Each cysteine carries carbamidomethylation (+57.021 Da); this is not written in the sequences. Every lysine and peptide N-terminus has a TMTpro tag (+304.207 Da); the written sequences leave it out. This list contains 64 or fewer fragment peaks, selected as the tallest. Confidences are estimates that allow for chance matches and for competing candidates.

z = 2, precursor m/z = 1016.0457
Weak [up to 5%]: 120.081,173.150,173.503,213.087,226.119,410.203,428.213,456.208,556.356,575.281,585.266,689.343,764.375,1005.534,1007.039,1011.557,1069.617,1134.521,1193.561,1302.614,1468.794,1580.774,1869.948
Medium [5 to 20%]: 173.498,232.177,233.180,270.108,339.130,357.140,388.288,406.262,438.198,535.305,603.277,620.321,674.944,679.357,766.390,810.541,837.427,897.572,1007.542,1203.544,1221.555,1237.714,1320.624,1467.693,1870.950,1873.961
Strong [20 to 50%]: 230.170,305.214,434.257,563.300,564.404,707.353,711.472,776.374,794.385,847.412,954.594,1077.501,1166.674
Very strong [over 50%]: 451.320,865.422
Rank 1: EEGSSAPDGSVFIK 0.99
Mods: only the fixed ones | Chemical formula: C77[13C]14H145N17[15N]4O30 | Precursor error: -2.4 ppm | Explained intensity: 82% | Backbone bonds with an ion: 13 of 13 | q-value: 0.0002 | Neutral mass: 2030.077 Da
Peak identities:
- immonium F, 120.081
- internal-PD, 213.087
- internal-PDG, 270.108
- cleaved tag, 305.214
- internal-PDGS, 357.140
- a1, 406.262
- b1, 434.257
- y1, 451.320
- internal-PDGSV, 456.208
- b2, 563.300
- y2, 564.404
- internal-PDGSVF, 603.277
- b3, 620.321
- a4, 679.357
- b4-H2O, 689.343
- b4, 707.353
- y3, 711.472
- a5, 766.390
- b5-H2O, 776.374
- b5, 794.385
- y4, 810.541
- a6, 837.427
- b6-H2O, 847.412
- b6, 865.422
- y5, 897.572
- y6, 954.594
- prec-H2O^2, 1007.039
- prec-NH3^2, 1007.542
- y7, 1069.617
- b8, 1077.501
- b9, 1134.521
- y8, 1166.674
- a10, 1193.561
- b10-H2O, 1203.544
- b10, 1221.555
- y9, 1237.714
- b11-H2O, 1302.614
- b11, 1320.624
- b12, 1467.693
- y12, 1468.794
- b13, 1580.774

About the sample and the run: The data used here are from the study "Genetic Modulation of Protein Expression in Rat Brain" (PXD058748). The sample is from Rattus norvegicus. Sample details: material: whole brain. Protease: trypsin. For these measurements the instrument was Orbitrap Fusion and fragmentation was done by HCD.